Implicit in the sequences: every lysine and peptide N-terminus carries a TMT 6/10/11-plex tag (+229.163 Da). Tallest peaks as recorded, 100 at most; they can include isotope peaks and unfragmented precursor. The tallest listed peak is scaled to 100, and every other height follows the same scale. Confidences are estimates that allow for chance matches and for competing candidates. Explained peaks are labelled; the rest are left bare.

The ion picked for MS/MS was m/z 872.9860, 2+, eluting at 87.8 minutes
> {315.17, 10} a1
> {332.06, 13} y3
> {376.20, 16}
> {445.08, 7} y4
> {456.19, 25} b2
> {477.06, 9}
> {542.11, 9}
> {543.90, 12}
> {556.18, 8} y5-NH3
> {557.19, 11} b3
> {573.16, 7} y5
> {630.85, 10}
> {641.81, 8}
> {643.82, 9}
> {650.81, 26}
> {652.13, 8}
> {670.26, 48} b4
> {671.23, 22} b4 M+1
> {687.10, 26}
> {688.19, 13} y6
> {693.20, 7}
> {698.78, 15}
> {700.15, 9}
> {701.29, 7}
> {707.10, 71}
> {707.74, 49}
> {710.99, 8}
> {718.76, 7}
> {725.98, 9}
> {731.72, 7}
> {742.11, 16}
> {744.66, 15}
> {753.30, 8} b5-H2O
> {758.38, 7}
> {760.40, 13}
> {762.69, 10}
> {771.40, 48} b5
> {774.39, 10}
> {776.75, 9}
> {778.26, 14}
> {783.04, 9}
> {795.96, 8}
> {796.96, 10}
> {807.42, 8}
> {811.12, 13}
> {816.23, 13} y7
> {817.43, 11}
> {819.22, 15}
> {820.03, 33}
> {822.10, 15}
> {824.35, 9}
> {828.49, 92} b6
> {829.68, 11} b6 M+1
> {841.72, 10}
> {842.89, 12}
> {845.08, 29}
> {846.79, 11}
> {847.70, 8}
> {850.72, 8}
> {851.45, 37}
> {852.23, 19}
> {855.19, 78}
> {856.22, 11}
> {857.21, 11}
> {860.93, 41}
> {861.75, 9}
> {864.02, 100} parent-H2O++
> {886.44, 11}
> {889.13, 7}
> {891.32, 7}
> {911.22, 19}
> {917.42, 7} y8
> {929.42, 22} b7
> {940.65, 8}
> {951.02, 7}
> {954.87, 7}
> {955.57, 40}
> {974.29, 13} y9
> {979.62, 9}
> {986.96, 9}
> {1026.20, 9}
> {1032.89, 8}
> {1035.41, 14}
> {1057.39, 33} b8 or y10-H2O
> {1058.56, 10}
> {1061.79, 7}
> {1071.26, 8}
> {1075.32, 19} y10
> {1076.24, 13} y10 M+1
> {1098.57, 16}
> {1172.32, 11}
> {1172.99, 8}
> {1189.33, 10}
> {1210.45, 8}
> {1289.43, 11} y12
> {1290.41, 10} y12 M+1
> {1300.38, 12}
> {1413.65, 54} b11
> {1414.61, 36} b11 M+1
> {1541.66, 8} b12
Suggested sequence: IITITGTQDQIQNA (confidence 99%)
Precursor mass error: +0.3 ppm
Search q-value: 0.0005
Organism: Homo sapiens
Cleavage: one end was not made by the enzyme
Residues the ladder does not order: I1-I2, N13-A14

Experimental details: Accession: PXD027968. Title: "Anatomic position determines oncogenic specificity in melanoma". Taxonomy: Homo sapiens. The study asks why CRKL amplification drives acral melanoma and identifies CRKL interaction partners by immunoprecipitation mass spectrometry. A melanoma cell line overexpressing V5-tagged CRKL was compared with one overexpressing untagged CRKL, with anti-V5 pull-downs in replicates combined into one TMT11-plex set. The digestion used trypsin. The instrument in this experiment was Orbitrap Fusion Lumos; ions were fragmented by CID. Fragment tolerance: 0.5 m/z.